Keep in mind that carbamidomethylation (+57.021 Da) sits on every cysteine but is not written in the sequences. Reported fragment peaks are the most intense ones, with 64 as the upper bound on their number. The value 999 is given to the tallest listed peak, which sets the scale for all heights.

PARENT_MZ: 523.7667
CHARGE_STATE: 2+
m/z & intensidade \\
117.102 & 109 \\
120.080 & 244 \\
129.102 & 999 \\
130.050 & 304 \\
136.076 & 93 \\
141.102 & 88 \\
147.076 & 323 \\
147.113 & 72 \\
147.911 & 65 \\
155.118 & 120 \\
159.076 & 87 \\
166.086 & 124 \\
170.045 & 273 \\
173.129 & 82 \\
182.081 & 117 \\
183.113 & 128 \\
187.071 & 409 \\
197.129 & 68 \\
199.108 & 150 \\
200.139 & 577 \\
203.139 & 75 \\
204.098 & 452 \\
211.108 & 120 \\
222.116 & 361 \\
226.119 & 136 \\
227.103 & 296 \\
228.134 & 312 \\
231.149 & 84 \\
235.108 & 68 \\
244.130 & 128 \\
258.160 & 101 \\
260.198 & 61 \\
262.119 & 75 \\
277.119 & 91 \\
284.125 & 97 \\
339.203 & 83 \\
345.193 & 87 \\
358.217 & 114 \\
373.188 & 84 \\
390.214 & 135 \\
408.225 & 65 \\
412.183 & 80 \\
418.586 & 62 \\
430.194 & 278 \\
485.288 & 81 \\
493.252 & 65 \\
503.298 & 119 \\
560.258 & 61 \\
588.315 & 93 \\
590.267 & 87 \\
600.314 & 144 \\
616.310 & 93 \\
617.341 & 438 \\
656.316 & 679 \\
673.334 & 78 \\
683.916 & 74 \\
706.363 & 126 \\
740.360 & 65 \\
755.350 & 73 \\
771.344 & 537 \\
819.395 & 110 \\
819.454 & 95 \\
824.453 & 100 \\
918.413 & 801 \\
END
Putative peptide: NIKFNPEGQ
Confidence: 0.99
PTMs: none; Theoretical neutral mass: 1045.5193 Da; Matched intensity: 37%; Bond coverage: 5 of 8; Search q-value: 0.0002; Protein: LAMP family protein lmp-1 (lmp-1, Q11117); Residues: 82-90; Cleavage: one end was not made by the enzyme
Peak assignments:
147.076: y(1) +Q
204.098: y(2) +G
430.194: y(4) +PE
819.395: y(7) +KFN
228.134: b(2) +NI
503.298: b(4) +KF
617.341: b(5) +N
130.050: y(1)-17
187.071: y(2)-17
412.183: y(4)-18
211.108: b(2)-17
339.203: b(3)-17
485.288: b(4)-18
600.314: b(5)-17
200.139: a(2)
284.125: int. PEG
390.214: int. KFN
120.080: F immonium

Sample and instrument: Biological source: Caenorhabditis elegans. The sample: strain: syp-4::ha(ie29); gfp::cosa-1(meIs8); genotype: HA-tagged SYP-4, GFP-tagged COSA-1; material: meiotic nuclei from germline; time: young adult (48 hours after L1); medium: peptone-enriched nematode growth medium with E. coli OP50; treatment: bait: anti-HA antibody (SYP-4::HA); extract: anti-HA immunoprecipitation, in-gel digestion. Digestion was done with chymotrypsin.